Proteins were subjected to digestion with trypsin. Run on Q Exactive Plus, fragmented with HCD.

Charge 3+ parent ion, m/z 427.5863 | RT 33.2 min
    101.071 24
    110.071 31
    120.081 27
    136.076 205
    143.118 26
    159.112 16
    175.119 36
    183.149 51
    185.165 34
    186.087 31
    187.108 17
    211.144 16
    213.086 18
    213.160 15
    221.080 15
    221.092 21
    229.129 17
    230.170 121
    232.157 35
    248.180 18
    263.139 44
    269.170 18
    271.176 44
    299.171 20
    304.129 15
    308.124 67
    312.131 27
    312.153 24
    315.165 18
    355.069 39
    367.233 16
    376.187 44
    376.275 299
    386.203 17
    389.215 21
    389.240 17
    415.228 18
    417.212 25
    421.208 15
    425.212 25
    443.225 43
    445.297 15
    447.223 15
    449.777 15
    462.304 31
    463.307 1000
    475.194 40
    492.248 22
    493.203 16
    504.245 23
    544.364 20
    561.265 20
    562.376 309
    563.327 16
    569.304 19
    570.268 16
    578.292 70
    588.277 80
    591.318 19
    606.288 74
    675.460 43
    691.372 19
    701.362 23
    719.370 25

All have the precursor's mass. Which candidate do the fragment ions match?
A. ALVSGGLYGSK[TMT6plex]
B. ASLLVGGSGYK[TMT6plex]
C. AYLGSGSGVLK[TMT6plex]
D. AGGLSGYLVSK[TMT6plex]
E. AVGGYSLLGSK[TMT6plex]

Answer: D

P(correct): 0.99
Ion assignments: y1 = 376.275, y2 = 463.307, y2 2+ = 232.157, y3 = 562.376, y4 = 675.460, b3 = 186.087, b4 = 299.171, b5 = 386.203, b6 = 443.225, b7 = 606.288, b8 = 719.370, y2-H2O = 445.297, y3-H2O = 544.364, b6-H2O = 425.212, b7-H2O = 588.277, b8-H2O = 701.362, a2 = 101.071, a4 = 271.176, a6 = 415.228, a7 = 578.292, a8 = 691.372, VS-CO internal = 159.112, LV-CO internal = 185.165, VS internal = 187.108, LV internal = 213.160, GY internal = 221.092, SGY internal = 308.124, GGLS internal = 315.165, LSGY internal = 421.208, imm(Y) = 136.076, cleaved tag = 230.170